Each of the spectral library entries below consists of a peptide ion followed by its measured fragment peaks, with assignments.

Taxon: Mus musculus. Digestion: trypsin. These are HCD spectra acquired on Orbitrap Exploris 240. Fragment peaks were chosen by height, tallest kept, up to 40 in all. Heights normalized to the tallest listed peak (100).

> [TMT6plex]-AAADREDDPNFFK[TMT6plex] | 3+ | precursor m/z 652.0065
110.071 39%
114.128 7%
120.081 15% F immonium
136.075 17%
141.102 8%
175.119 11%
230.169 80% tag ion
286.103 9%
359.212 8%
367.270 22%
376.275 59% y1
430.250 7%
479.742 31% b7 2+
489.359 8%
501.263 17%
523.343 14% y2
530.349 19%
537.256 100% b8 2+
539.339 16%
543.334 8%
546.379 7%
558.308 15% b4
619.383 14%
670.412 10% y3
672.375 10%
685.376 15%
758.442 9%
761.386 23%
784.456 7% y4
860.457 9%
863.495 9%
881.507 54% y5
898.515 19%
898.944 8%
899.013 39%
916.378 12%
918.387 7%
1073.503 9% b8
1145.616 42%
1221.620 11%
Posterior probability: 99%

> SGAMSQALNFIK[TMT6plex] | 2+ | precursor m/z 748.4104
110.071 10%
120.081 10% F immonium
145.061 18% b2
159.091 23%
171.076 13%
216.098 73% b3
230.170 48% tag ion
271.140 7%
285.119 8%
287.135 16% internal SQA
347.138 13% b4
376.275 100% y1
387.194 7%
413.177 7%
418.175 7% internal AMSQ
433.297 7%
451.715 6%
477.323 10%
488.215 8%
489.359 64% y2
502.210 13%
530.350 11%
591.366 8%
615.255 7% b7-H2O
633.265 7% b7
636.427 51% y3
648.387 25%
733.443 10% y4-NH3
750.470 75% y4
761.438 6%
863.554 53% y5
891.487 6%
934.592 38% y6
978.519 17%
1021.428 20%
1045.623 7% y7-NH3
1062.649 10% y7
1106.515 7%
1134.511 11%
1149.681 14% y8
Posterior probability: 99%

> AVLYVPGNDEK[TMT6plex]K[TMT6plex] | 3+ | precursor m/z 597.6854
110.071 14%
120.081 13%
133.043 5%
136.076 17% Y immonium
143.118 17% a2
171.113 20% b2
175.119 10%
178.053 13%
210.025 31%
230.170 27% tag ion
235.144 4%
249.160 13% internal LY-CO
277.154 10% internal LY
284.197 19% b3
294.189 8%
367.270 5% y2 2+
376.276 12% y1
399.719 10%
415.911 5%
431.791 11% y3 2+
447.260 5% b4
483.764 7%
487.288 6%
490.319 12%
515.271 10%
529.268 13%
546.328 4% b5
574.837 14% y6 2+
587.372 29%
588.804 6%
622.862 8%
623.363 100% y7 2+
672.897 12% y8 2+
798.431 6%
966.520 5%
1087.594 9%
1088.594 12%
1090.603 11%
1176.605 7%
1245.719 5% y7
Posterior probability: 99%

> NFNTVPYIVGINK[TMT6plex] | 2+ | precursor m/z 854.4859
120.081 20% F immonium
183.149 18%
198.087 23% internal NT-H2O
216.098 21% internal NT
217.096 8%
230.170 62% tag ion
233.128 19% internal PY-CO
234.123 63% a2
245.092 11% b2-NH3
261.123 46% internal PY
262.118 74% b2
297.155 13%
316.165 7%
345.156 19%
355.140 10%
359.135 8% b3-NH3
373.151 7%
374.207 25% internal PYI
376.161 22% b3
376.275 34% y1
415.250 11%
442.172 14%
459.198 62% b4-H2O
477.209 22% b4
490.318 56% y2
502.302 7%
513.245 8%
528.333 18%
530.297 8% internal PYIVG
603.402 17% y3
641.418 17%
660.424 82% y4
742.465 14% y5-NH3
759.492 55% y5
872.576 22% y6
922.990 12%
1009.014 9%
1035.639 9% y7
1115.671 9% y8-NH3
1132.692 100% y8
Posterior probability: 99%